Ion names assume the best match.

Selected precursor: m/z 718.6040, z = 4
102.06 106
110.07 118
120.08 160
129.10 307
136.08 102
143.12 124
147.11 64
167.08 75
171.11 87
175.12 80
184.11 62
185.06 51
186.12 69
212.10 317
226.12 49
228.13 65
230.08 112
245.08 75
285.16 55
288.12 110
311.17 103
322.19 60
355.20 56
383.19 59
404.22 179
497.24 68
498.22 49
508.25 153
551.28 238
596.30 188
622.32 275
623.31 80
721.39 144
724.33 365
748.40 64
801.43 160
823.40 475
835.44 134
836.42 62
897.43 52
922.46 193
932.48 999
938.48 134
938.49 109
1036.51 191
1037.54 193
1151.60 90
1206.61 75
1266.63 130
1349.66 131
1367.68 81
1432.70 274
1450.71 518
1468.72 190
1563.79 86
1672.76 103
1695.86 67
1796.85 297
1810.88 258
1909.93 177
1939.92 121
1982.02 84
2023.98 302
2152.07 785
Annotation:
imm. E: 102.06
imm. H: 110.07
imm. F: 120.08
y1-H2O: 129.10
internal-VA-CO: 143.12
y1: 147.11
internal-VA: 171.11
internal-PN-CO: 184.11
internal-PN: 212.10
internal-IN: 228.13
internal-ND: 230.08
internal-DE: 245.08
internal-NVA: 285.16
internal-ETG: 288.12
internal-PNV: 311.17
y4: 404.22
y5: 551.28
y6: 622.32
y7: 721.39
b7: 801.43
b22 3+: 823.40
y8: 835.44
b16-NH3 2+: 897.43
y9: 932.48
b8: 938.48
b10: 1151.60
b11: 1266.63
b12-H2O: 1349.66
b12: 1367.68
b13-H2O: 1450.71
b13: 1468.72
b14-H2O: 1563.79
b15: 1695.86
b16: 1810.88
b17: 1939.92
Sequence: RIETGMIHVNDTTINDEPNVAFGGE[+14.0157]K
Estimated confidence: 0.85
Close rivals: none
Molecular formula: C122H195N35O43S | Calculated mass: 2870.3869 Da | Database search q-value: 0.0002 | Protein match: Benzaldehyde dehydrogenase YfmT (yfmT, O06478) | Position in protein: 427-452 | Precursor neutral mass: 2870.387 Da | Order not shown by the fragments: R1-I7, V9-N10, I14-N15, G23-E25

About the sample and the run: The sample under study is from Bacillus subtilis subsp. subtilis str. 168. The study maps protein–protein interactions in Bacillus subtilis by combining in-cell crosslinking MS, co-fractionation MS and AlphaFold-Multimer structure prediction. In this co-fractionation dataset, lysates of cells crosslinked in vivo with DSSO and of untreated cells (three replicates each) were separated by size exclusion chromatography and fractions analysed by label-free LC-MS/MS to compare co-elution profiles. Sample conditions: strain: 168. The peptides come from proteins digested with trypsin. Spectrometer: Q Exactive.